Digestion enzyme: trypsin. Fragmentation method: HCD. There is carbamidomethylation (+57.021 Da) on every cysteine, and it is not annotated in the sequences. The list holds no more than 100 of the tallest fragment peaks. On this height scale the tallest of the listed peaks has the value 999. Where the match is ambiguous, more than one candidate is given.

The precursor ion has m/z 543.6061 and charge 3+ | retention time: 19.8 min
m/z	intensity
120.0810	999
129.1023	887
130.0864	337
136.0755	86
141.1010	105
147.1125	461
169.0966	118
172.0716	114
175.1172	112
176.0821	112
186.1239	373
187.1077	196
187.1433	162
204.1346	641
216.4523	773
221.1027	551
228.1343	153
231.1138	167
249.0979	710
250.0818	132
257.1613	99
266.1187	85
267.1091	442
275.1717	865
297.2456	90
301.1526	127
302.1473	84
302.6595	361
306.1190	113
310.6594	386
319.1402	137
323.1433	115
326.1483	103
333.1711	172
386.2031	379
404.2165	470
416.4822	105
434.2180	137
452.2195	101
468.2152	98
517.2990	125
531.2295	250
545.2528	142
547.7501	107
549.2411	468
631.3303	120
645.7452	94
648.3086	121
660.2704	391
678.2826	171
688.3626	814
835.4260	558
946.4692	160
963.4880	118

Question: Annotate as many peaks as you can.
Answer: y(1) +K at 147.11; y(2) +G at 204.13; y(3) +A at 275.17; y(4) +E at 404.22; y(5) +I at 517.30; y(7) +GN at 688.36; y(8) +F at 835.43; y(9) +Q at 963.49; b(2) +EH at 267.11; b(4) +GK at 452.22; y(1)-H2O at 129.10; y(1)-NH3 at 130.09; y(2)-H2O at 186.12; y(2)-NH3 at 187.11; y(3)-H2O at 257.16; y(4)-H2O at 386.20; y(9)-NH3 at 946.47; b(2)-H2O at 249.10; b(3)-H2O at 306.12; b(4)-H2O at 434.22; b(5)-H2O at 549.24; b(6)-H2O at 648.31; b(10)-H2O²⁺ at 547.75; GN internal at 172.07; VQ internal at 228.13; GKD internal at 301.15; FGN internal at 319.14; immonium F at 120.08

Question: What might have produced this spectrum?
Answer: EHGKDVQFGNIEAGK (confident, 99%)

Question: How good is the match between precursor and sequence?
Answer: The calculated m/z comes out at 543.6058, for an error of +0.6 ppm.

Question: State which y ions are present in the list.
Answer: y1, y2, y3, y4, y5, y7, y8 and y9.

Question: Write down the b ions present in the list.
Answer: b2 and b4.

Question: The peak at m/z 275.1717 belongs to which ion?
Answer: Identity of m/z 275.1717: y(3) - the last 3 residues (AGK), charge 1+.